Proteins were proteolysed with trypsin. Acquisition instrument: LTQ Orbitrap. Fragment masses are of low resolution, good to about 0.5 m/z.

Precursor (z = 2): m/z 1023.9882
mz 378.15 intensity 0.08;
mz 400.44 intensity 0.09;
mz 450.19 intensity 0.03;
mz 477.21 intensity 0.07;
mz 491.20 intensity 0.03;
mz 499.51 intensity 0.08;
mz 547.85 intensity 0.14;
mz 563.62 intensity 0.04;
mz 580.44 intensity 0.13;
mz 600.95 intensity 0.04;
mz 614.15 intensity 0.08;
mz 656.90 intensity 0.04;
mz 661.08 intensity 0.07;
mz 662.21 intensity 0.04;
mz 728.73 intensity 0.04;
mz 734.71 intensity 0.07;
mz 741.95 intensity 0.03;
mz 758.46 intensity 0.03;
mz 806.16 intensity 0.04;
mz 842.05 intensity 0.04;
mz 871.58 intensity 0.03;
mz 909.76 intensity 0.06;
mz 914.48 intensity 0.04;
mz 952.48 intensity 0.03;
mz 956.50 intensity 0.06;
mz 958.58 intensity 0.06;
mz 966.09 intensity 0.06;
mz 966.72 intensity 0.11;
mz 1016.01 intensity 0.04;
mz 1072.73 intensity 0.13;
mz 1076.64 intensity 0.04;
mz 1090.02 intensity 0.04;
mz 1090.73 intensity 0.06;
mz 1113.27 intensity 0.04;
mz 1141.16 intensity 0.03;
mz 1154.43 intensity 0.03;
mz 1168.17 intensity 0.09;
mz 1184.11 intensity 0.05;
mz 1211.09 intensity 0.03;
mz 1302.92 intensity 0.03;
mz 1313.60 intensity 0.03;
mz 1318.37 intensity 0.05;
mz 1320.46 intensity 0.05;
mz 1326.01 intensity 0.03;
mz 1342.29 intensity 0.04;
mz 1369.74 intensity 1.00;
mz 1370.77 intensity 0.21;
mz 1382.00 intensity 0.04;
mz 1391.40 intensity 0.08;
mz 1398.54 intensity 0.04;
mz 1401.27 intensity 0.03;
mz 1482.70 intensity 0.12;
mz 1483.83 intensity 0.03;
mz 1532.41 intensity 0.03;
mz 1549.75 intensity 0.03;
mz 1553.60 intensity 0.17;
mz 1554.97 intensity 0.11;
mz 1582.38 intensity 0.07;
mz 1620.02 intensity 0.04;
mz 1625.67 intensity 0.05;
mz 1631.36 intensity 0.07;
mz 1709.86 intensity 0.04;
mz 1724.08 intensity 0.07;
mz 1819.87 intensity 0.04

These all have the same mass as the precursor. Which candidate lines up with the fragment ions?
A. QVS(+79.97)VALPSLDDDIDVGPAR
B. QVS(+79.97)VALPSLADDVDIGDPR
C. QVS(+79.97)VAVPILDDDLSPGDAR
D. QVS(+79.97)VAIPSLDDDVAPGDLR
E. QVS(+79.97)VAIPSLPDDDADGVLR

Result: A, QVS(+79.97)VALPSLDDDIDVGPAR.

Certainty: 0.99
Fragment assignments:
  378.15 b3-NH3+
  400.44 y4+
  477.21 b4-NH3+
  499.51 y5+
  580.44 b6-H3PO4+
  758.46 b7-NH3+
  958.58 b9-NH3+
  1072.73 y10+ or b10-H2O+
  1090.73 b10+
  1369.74 y13+
  1370.77 y13+ iso1
  1482.70 y14+
  1483.83 y14+ iso1
  1549.75 b15-H3PO4+
  1553.60 y15+
  1819.87 y17+